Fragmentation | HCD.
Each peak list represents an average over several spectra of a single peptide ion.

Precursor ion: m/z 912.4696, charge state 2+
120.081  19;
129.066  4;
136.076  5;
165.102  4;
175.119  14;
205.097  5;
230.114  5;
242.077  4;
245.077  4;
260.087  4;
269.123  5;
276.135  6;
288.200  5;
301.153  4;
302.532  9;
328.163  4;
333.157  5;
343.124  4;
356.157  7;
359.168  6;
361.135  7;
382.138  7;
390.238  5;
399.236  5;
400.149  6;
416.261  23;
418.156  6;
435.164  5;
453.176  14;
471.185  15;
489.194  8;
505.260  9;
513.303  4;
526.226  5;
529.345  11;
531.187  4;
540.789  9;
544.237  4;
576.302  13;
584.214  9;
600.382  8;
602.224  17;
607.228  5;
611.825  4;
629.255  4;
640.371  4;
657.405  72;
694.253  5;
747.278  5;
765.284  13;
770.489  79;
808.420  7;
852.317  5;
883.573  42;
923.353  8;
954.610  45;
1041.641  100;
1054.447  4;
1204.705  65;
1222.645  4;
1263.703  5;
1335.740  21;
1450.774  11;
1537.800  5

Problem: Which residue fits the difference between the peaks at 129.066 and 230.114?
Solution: The match is threonine (T): gap 101.048, residue mass 101.048.

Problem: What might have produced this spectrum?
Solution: AGTGSDMYSAIIGAIGALR (firm)

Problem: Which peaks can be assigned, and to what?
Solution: y11 = 1041.64; y8 = 770.49; y7 = 657.41; y12 = 1204.71; y10 = 954.61; y9 = 883.57; y4 = 416.26; y13 = 1335.74; b7-18 = 602.22; b6-18 = 471.19; y1 = 175.12; internal-MYSA = 453.18; b8-18 = 765.28; y5 = 529.35; y14 = 1450.77; b6 = 489.19; b10-18 = 923.35; y6 = 600.38; b5-18 = 356.16; internal-TGSD = 361.14; internal-MYS = 382.14; y15 = 1537.80; y4-17 = 399.24; imm(Y) = 136.08; b4-18 = 269.12; b9-18 = 852.32; b3 = 230.11; y2 = 288.20; internal-GSD = 260.09; b11 = 1054.45; internal-GSD-18 = 242.08; b2 = 129.07

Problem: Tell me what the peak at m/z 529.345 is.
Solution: Assignment for m/z 529.345: y5, i.e. the last 5 residues (IGALR), charge 1+.

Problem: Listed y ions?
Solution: y1, y2, y4, y5, y6, y7, y8, y9, y10, y11, y12, y13, y14 and y15.

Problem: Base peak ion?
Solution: You are looking at y11 at m/z 1041.641, which corresponds to the last 11 residues (SAIIGAIGALR), charge 1+.

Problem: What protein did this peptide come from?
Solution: 2-methylcitrate synthase (prpC, P31660), residues 213 to 231.